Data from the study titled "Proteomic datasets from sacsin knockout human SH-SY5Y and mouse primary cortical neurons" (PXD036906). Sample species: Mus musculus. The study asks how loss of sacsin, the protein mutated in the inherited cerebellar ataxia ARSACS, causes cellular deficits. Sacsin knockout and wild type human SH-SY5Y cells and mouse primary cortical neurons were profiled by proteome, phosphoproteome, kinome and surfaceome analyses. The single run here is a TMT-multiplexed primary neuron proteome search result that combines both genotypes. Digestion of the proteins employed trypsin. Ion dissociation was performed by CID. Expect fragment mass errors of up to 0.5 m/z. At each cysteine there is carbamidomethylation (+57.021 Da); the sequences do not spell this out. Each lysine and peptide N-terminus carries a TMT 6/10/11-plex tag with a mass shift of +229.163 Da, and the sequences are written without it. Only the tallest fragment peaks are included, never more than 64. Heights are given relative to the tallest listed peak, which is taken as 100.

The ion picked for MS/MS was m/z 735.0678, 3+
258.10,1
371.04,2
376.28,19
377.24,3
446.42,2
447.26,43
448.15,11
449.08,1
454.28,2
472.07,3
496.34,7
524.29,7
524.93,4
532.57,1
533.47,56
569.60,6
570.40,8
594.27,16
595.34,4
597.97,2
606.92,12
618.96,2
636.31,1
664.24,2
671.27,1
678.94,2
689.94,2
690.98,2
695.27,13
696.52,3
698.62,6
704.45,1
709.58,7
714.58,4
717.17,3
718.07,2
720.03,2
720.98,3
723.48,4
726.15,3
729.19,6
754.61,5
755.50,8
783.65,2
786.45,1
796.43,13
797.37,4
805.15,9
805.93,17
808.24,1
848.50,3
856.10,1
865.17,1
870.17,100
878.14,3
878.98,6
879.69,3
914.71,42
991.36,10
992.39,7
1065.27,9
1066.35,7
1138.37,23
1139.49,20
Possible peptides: {"IYQEDIFPCLTFAK": "99%"}
Modified residues: only the fixed ones
Formula: C98[13C]8H161N19[15N]2O27S
Share of listed intensity explained: 75%
Backbone bonds with an ion: 8 of 13
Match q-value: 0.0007
Protein match: Rab-3A-interacting protein (Rab3ip, Q68EF0)
Protein positions: 292-305
Species: Mus musculus
Precursor neutral mass: 2202.182 Da
Residues whose order the peaks leave open: I1-E4, P8-L10
Peak labels: y1 = 376.28 | y2 = 447.26 | y3 = 594.27 | y4 = 695.27 | y7 = 1065.27 | y7^2 = 533.47 | y8^2 = 606.92 | y10^2 = 720.98 | b5 = 878.14 | b6 = 991.36 | b7 = 1138.37 | b7^2 = 569.60 | b11^2 = 805.15 | b12^2 = 878.98 | b13^2 = 914.71 | b11-H2O^2 = 796.43 | b12-H2O^2 = 870.17 | y1 isotope = 377.24 | y2 isotope = 448.15 | y3 isotope = 595.34 | b6 isotope = 992.39 | y7 isotope = 1066.35 | b7 isotope = 1139.49